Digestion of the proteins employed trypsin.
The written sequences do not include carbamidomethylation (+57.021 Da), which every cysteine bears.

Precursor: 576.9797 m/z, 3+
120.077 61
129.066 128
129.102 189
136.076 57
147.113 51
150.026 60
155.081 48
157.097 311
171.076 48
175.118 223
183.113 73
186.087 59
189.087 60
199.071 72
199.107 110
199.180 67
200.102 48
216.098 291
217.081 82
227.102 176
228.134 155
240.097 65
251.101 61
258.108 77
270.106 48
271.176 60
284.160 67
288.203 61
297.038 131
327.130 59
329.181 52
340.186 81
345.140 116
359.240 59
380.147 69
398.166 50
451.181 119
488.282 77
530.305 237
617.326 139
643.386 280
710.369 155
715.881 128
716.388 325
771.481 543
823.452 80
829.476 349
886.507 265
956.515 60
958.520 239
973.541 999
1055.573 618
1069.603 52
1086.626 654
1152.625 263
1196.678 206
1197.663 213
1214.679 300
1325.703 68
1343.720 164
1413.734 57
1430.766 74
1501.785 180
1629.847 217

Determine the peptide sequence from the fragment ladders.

Charge 3+ and m/z 576.9797 put the neutral mass of the precursor at 1727.917 Da.

y-ion ladder, read starting at the C-terminus, from H2O plus a proton (19.018):
y1 175.118: +156.100 = R
y2 288.203: +113.085 = L/I
y4 530.305: +242.102 = possibly N + Q (order not shown)
y5 643.386: +113.081 = L/I
y6 771.481: +128.095 = K
y7 886.507: +115.026 = D
y8 973.541: +87.034 = S
y9 1086.626: +113.085 = L/I
y10 1214.679: +128.053 = Q
y11 1343.720: +129.041 = E
y12 1430.766: +87.046 = S
y13 1501.785: +71.019 = A
y 1629.847: +128.062 = possibly Q, or A + G (order not shown)
Step from the last y ion to MH+: 99.08 = V

b ladder, read from the N-terminal end, beginning with a proton (1.007):
b 157.097: +156.090 = possibly R, or G + V (order not shown)
b 228.134: +71.037 = A

From b 157.097, y 1629.847 and the neutral mass: 57.01 = G

These steps get as far as VGAASEQLSDKL[242.102 Da]LR, leaving the gaps open. Each L may be isoleucine.

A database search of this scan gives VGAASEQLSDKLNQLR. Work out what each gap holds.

Gap 242.102 -> NQ (242.102)
Total: 1727.917 Da calculated, 1727.917 Da from the precursor.

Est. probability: 99%
Annotated peaks: 973.541 is y(8)+, 1086.626 is y(9)+, 771.481 is y(6)+, 157.097 is b(2)+, 1214.679 is y(10)+, 643.386 is y(5)+, 886.507 is y(7)+, 530.305 is y(4)+, 175.118 is y(1)+, 1629.847 is y(15)+, 1197.663 is y(10)-NH3+, 1196.678 is y(10)-H2O+, 129.102 is a(2)+, 1501.785 is y(13)+, 1343.720 is y(11)+, 228.134 is b(3)+, 129.066 is internal GA, 715.881 is y(12)++, 345.140 is internal SEQ, 217.081 is internal SE, 258.108 is internal EQ, 1430.766 is y(12)+, 199.071 is internal SE-H2O, 1325.703 is y(11)-H2O+, 240.097 is internal EQ-H2O, 288.203 is y(2)+, 271.176 is y(2)-NH3+, 956.515 is y(8)-NH3+, 189.087 is internal SE-CO, 327.130 is internal SEQ-H2O, 1413.734 is y(12)-NH3+, 329.181 is internal QLS, 1069.603 is y(9)-NH3+, 200.102 is internal GAA